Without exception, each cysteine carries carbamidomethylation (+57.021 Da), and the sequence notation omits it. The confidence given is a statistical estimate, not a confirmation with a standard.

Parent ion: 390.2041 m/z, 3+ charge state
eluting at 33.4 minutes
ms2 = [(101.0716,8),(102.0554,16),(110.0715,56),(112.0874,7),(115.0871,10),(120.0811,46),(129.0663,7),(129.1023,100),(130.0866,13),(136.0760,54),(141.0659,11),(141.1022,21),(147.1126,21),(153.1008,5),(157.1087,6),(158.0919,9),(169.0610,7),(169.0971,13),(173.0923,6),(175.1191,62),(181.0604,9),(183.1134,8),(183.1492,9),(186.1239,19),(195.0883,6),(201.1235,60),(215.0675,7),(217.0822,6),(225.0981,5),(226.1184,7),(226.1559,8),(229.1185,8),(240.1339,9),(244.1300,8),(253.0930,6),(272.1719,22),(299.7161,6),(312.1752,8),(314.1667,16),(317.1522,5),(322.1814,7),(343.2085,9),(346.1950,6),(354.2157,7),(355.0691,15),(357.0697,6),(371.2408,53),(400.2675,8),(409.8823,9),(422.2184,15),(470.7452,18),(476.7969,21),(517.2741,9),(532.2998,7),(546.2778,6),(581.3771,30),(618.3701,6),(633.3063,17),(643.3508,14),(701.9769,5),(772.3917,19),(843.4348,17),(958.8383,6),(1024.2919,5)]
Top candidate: DLPAENEKPR - 0.99
Modifications: none; Precursor error: +1.8 ppm; Source protein: Uncharacterized protein (DPMN_113168, A0A9D4KHY8); Residues: 189-198; Peptide ends: one end was not made by the enzyme; Residues the ladder does not order: D1-L2, N6-E7
Annotation: 175.12 [y1 +R], 272.17 [y2 +P], 400.27 [y3 +K], 643.35 [y5 +NE], 322.18 [y5(2+)], 772.39 [y6 +E], 843.43 [y7 +A], 422.22 [y7(2+)], 470.75 [y8(2+) +P], 314.17 [y8(3+)], 229.12 [b2 +DL], 157.11 [y1-H2O], 158.09 [y1-NH3], 201.12 [a2], 102.06 [immonium E], 112.09 [immonium R-NH3]

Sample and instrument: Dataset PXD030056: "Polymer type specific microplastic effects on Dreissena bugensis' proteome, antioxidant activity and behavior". The biological source of the sample is Dreissena rostriformis bugensis. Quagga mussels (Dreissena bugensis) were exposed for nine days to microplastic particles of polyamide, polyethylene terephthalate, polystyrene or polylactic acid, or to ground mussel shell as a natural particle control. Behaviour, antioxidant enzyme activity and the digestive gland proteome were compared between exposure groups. Experimental condition: material: digestive gland. Proteins were cut into peptides with trypsin. Instrument used: Q Exactive HF-X.